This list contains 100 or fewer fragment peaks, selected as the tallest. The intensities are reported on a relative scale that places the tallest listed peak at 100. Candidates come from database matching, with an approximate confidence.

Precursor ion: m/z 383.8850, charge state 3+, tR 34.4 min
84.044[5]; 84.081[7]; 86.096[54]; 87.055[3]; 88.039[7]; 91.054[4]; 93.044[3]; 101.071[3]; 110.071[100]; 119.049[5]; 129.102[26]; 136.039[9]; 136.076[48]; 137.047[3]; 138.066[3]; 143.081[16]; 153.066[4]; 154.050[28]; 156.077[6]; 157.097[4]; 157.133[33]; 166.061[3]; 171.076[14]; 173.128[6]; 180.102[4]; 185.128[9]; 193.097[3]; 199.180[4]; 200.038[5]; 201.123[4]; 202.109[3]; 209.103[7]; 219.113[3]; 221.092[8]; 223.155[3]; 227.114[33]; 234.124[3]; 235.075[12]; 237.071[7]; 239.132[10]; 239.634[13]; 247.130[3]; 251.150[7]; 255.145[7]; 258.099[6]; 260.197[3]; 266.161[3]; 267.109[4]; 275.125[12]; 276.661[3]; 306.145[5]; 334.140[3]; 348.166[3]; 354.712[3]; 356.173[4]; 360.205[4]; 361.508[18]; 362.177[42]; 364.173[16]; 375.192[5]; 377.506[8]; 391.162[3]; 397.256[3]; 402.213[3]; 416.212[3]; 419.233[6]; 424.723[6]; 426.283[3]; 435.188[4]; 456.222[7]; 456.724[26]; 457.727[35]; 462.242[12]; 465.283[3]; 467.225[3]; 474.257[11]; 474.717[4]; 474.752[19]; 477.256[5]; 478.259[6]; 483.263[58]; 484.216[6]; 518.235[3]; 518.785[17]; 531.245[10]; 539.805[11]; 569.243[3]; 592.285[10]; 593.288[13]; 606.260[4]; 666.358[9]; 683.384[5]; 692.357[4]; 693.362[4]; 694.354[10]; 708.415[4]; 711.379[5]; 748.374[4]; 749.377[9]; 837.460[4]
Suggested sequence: ALQESRPLHV 99%
Modified residues: none
Molecular formula: C50H84N16O15
Calculated mass: 1148.6302 Da
Error: +2.6 ppm
Intensity explained: 32%
Bond coverage: 6 of 9
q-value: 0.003
Protein: Exopolyphosphatase PRUNE1 (PRUNE1, Q86TP1)
Residues: 11-20
Species: Homo sapiens
Matched peaks:
84.044 Imm-E-H2O
86.096 Imm-L/I
101.071 Imm-Q
110.071 Imm-H
157.133 a(2)
185.128 b(2)
255.145 y(2)
354.712 y(6) 2+
360.205 y(9) 3+
419.233 y(7) 2+
465.283 y(4)
474.257 y(8)-H2O 2+
474.752 y(8)-NH3 2+
483.263 y(8) 2+
539.805 y(9) 2+
708.415 y(6)
837.460 y(7)

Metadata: Species sampled: Homo sapiens. Recorded for this sample: run type: fraction series; strain: SK-N-MC expressing HLA-A*02:01; material: cells; health: Ewing sarcoma; treatment: interferon gamma; dose: 100 IU/mL; time: 24 h; extract: HLA class I peptides (bb7.2 immunoprecipitation); fraction: 5. No protease was used to prepare these peptides. The mass spectrometer used was Orbitrap Fusion, with HCD as the fragmentation method.